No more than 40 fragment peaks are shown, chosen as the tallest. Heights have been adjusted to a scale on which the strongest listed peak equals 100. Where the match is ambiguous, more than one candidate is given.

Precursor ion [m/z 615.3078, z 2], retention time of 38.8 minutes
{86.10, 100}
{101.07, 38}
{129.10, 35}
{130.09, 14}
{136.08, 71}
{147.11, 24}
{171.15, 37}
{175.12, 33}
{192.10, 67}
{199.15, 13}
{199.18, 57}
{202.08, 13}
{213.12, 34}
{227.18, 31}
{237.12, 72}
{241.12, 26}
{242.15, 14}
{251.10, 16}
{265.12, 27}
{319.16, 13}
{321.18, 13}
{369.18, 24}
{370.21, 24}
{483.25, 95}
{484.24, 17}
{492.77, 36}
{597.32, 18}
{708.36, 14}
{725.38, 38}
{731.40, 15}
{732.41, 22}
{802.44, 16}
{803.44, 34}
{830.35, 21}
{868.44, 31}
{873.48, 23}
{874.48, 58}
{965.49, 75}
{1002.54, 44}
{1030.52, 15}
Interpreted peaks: 147.11 y1 +K | 321.18 y3 +SS | 484.24 y4 +Y | 597.32 y5 +L | 725.38 y6 +Q | 868.44 y7 +E(me) | 965.49 y8 +P | 483.25 y8^2+ | 265.12 b2 +YT | 129.10 y1-H2O | 130.09 y1-NH3 | 708.36 y6-NH3 | 237.12 a2 | 213.12 PE(me)-CO internal | 241.12 PE(me) internal | 242.15 QL internal | 251.10 YS internal | 369.18 PE(me)Q internal | 86.10 immonium L/I | 101.07 immonium Q | 136.08 immonium Y
Candidate peptides:
  YTPE(me)QLYSSK (90%)
PTMs: methylation on E4
Monoisotopic mass: 1228.5976 Da
Precursor error: +2.8 ppm
Bond coverage: 7 of 9
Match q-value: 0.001
Residues whose order the peaks leave open: Y1-T2

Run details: In terms of species, the sample is from Maribacter sp. MAR_2009_72. Sample conditions: strain: MAR_2009_72 (DSM 29384); material: cells; medium: HaHa_100V with 0.3 g/L casamino acids; treatment: galactose; dose: 2 g/L; time: harvest at OD600 0.25. Digestion of the proteins employed trypsin. Fragment spectra were generated by HCD and measured on Q Exactive HF.